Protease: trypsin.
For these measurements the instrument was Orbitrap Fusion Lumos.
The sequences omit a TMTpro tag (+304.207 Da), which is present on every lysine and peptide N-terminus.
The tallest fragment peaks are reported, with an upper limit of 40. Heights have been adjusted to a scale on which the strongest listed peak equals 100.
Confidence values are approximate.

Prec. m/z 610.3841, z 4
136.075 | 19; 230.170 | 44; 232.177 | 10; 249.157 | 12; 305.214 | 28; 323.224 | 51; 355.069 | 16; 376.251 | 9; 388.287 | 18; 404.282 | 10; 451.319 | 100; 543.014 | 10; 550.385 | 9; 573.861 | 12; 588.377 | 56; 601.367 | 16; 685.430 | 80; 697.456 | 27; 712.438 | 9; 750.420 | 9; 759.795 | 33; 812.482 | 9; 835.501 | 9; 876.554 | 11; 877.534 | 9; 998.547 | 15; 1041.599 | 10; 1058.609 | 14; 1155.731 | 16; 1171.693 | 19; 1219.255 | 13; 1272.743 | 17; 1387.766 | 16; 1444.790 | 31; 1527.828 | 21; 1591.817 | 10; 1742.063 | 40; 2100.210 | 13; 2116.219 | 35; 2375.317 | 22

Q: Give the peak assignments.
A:
451.32: y1
550.39: y2
697.46: y3
812.48: y4
998.55: y6
376.25: b1
543.01: b7+++
1742.06: b8
305.21: cleaved tag

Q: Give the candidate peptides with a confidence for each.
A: ASIKKGEDFVK (firm)

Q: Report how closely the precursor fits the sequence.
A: Error in ppm: +0.9 (calculated m/z 610.3835).

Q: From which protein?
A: Malate dehydrogenase, mitochondrial (Mdh2, P08249), residues 325 to 335.

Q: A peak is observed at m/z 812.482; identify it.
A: m/z 812.482 corresponds to y4, i.e. the last 4 residues (DFVK), charge 1+.